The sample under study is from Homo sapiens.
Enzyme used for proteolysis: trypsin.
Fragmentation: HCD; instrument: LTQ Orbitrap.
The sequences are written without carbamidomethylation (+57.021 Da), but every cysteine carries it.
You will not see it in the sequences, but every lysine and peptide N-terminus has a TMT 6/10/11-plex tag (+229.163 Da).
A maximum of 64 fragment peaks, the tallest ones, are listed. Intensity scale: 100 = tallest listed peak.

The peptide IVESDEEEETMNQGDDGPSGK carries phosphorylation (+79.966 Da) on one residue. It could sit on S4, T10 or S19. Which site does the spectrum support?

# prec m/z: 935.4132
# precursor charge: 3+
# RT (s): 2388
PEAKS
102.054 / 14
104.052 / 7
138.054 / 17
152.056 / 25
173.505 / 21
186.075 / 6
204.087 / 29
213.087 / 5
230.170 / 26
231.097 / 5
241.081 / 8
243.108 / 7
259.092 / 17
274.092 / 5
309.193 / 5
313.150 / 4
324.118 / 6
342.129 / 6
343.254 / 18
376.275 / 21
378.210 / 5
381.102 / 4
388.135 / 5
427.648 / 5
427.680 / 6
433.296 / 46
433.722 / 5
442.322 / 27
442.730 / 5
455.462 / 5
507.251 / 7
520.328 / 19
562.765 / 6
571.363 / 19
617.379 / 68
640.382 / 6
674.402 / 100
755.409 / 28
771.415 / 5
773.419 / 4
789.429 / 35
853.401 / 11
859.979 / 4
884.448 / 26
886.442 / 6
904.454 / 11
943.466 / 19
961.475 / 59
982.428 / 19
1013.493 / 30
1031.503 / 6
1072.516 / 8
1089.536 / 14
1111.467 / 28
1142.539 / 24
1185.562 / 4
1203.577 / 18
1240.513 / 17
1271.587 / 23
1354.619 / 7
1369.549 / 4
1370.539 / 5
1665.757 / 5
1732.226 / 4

S4 is the site: IVES[Phospho]DEEEETMNQGDDGPSGK. b6 at 982.428, b7 at 1111.467 and b8 at 1240.513 can be matched with the modification on S4, but not with it on T10. With the modification on S4 there is a fit to y4 at 617.379, y5 at 674.402 and y8 at 961.475; with it on S19 there is not.

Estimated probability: 0.99
Fragment annotation:
- 674.402: y5
- 617.379: y4
- 961.475: y8
- 433.296: y2
- 789.429: y6
- 1013.493: b7-H3PO4
- 755.409: b5-H3PO4
- 1111.467: b7
- 442.322: b2
- 884.448: b6-H3PO4
- 230.170: tag ion
- 1142.539: b8-H3PO4
- 1271.587: b9-H3PO4
- 376.275: y1
- 571.363: b3
- 943.466: y8-H2O
- 982.428: b6
- 520.328: y3
- 343.254: b1
- 1203.577: y10
- 259.092: EE internal
- 1240.513: b8
- 102.054: immonium E
- 1089.536: y9
- 904.454: y7
- 1072.516: y9-NH3
- 241.081: EE-H2O internal
- 104.052: immonium M
- 243.108: NQ internal
- 640.382: b4-H3PO4
- 886.442: y7-H2O
- 771.415: y6-H2O
- 388.135: EEE internal
- 231.097: ET internal
- 213.087: ET-H2O internal
- 309.193: y4 2+
- 1369.549: b9
- 1185.562: y10-H2O